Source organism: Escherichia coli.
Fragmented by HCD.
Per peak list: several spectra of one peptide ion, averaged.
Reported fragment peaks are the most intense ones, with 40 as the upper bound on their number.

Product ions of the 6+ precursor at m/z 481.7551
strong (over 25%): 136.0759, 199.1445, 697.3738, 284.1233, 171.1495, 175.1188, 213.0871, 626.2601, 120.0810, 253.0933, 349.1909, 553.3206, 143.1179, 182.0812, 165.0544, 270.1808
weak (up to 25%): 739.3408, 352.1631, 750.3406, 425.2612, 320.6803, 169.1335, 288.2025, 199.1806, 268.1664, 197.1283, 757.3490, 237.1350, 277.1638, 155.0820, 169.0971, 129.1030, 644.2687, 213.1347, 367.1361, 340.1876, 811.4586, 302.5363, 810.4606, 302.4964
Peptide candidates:
1. EYVHDIPVYLIVHDN(+0.98)PGLLGSGAHLR (confidence 0.90)
Mods: deamidation on N15 | Molecular formula: C132H201N35O38 | Intensity explained: 62% | Bond coverage: 9 of 25 | Species: Escherichia coli | Order not fixed by the main ion series: E1-D5, P7-L18, G22-A23
Marked peaks: {"136.0759": "immonium Y", "155.0820": "internal-PG", "169.1335": "internal-PV-CO", "175.1188": "y1", "197.1283": "internal-PV", "213.0871": "internal-N(+0.98)P", "213.1347": "y3++", "237.1350": "internal-VH", "253.0933": "internal-HD", "268.1664": "internal-PGL", "277.1638": "y5++", "288.2025": "y2", "320.6803": "y6++", "340.1876": "y7-H2O++", "349.1909": "y7++", "352.1631": "internal-VHD", "425.2612": "y3", "553.3206": "y5", "626.2601": "b5-H2O", "644.2687": "b5", "697.3738": "y7", "739.3408": "b6-H2O", "757.3490": "b6", "810.4606": "y8", "811.4586": "y8 isotope"}